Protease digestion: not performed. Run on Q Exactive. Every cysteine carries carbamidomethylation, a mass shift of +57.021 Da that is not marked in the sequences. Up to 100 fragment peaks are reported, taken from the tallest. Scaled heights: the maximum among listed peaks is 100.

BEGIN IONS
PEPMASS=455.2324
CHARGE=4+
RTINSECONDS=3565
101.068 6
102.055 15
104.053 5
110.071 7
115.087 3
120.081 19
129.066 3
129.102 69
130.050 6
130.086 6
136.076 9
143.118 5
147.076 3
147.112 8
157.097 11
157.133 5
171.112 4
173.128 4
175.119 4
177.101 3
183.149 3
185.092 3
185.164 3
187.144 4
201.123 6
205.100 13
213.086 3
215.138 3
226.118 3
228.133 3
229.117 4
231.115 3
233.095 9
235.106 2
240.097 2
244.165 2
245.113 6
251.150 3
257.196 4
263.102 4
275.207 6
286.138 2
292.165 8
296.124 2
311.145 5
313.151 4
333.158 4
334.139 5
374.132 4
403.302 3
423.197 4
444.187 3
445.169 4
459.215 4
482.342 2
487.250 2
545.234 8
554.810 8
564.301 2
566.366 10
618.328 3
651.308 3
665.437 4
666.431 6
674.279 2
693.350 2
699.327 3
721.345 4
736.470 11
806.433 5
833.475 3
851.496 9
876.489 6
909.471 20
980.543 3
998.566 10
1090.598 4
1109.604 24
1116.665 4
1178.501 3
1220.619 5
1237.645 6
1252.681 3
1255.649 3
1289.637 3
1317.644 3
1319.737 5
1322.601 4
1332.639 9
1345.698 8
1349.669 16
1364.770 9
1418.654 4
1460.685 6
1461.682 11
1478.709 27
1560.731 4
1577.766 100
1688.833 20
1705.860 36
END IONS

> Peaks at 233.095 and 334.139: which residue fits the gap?
For a gap of 101.044, the match is threonine (T), with residue mass 101.048.

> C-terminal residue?
Lysine, K.

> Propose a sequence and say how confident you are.
TMTQTEQFDAVYKKK (near certain)

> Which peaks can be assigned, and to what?
* 147.112 = y1
* 275.207 = y2
* 403.302 = y3
* 566.366 = y4
* 665.437 = y5
* 736.470 = y6
* 851.496 = y7
* 998.566 = y8
* 233.095 = b2
* 334.139 = b3
* 129.102 = y1-H2O
* 130.086 = y1-NH3
* 257.196 = y2-H2O
* 1109.604 = y9-NH3
* 554.810 = y9-H2O++
* 1237.645 = y10-H2O
* 444.187 = b4-H2O
* 545.234 = b5-H2O
* 674.279 = b6-H2O
* 205.100 = a2
* 286.138 = internal-DAV
* 102.055 = immonium E
* 104.053 = immonium M
* 120.081 = immonium F
* 136.076 = immonium Y

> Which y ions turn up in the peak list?
y1, y2, y3, y4, y5, y6, y7 and y8.

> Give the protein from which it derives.
Sulfotransferase 1B1 (Sult1b1, Q9QWG7), residues 270 to 284.